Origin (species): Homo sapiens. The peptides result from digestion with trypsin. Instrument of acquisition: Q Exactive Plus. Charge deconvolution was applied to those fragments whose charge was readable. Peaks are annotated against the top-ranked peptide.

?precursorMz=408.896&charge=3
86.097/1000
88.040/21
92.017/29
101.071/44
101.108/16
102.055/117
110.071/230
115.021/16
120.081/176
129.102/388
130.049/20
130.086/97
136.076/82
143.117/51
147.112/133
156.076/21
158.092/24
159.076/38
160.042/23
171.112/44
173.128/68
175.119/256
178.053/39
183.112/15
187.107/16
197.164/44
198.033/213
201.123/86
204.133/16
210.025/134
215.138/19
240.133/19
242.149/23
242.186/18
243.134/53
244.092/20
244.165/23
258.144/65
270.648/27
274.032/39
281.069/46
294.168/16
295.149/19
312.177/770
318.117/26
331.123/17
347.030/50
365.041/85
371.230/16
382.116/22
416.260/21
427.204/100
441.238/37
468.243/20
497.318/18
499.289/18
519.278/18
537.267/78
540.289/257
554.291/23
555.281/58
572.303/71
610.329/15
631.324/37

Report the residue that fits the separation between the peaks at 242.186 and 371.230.
The residue mass of glutamate (E) is 129.043, which matches the gap of 129.044.

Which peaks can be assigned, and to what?
ion	m/z
L/I immonium	86.097
y2	312.177
y4	540.289
y1	175.119
H immonium	110.071
E immonium	102.055
y3	427.204
int. SL	201.123
b5	572.303
int. SL-CO	173.128
b5-NH3	555.281
int. LE	243.134
y4++	270.648
y1-NH3	158.092
b5-H2O	554.291
D immonium	88.040
int. EN	244.092
b4-NH3	468.243
int. LE-CO	215.138
y2-NH3	295.149
b2	242.186
int. ENS	331.123
a1	101.108
b3	371.230
y2-H2O	294.168
int. SL-H2O	183.112

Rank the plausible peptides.
KLENSLLDHR (99%)

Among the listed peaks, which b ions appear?
b2, b3 and b5.

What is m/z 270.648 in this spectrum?
m/z 270.648 is labelled y4++, which refers to the last 4 residues (LDHR), charge 2+.

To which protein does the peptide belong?
Carbonic anhydrase 6 (CA6, P23280), residues 246 to 255.

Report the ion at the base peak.
The peak at m/z 86.097 belongs to L/I immonium, i.e. the immonium ion of leucine or isoleucine.